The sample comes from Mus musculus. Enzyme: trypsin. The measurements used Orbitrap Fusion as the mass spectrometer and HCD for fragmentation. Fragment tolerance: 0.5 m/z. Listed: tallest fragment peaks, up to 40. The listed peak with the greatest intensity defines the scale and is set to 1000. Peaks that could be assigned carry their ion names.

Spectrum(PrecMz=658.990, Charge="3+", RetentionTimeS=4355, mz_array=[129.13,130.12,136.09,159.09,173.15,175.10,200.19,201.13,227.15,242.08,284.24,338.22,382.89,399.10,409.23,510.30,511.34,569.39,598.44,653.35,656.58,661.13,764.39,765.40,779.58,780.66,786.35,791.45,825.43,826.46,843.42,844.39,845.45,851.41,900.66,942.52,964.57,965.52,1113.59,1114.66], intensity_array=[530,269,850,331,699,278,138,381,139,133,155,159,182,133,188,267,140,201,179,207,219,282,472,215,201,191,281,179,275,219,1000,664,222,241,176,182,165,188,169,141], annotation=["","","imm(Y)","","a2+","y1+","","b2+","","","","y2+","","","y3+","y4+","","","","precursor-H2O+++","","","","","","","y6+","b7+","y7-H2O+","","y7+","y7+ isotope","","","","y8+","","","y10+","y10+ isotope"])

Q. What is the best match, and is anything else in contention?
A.
* SLYAENLAGNVGEFTAYR | 99%

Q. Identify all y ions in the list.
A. y1, y2, y3, y4, y6, y7, y8 and y10.

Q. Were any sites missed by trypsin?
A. Count: 0.

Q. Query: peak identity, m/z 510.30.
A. What appears at m/z 510.30 is y4+, namely the last 4 residues (TAYR), charge 1+.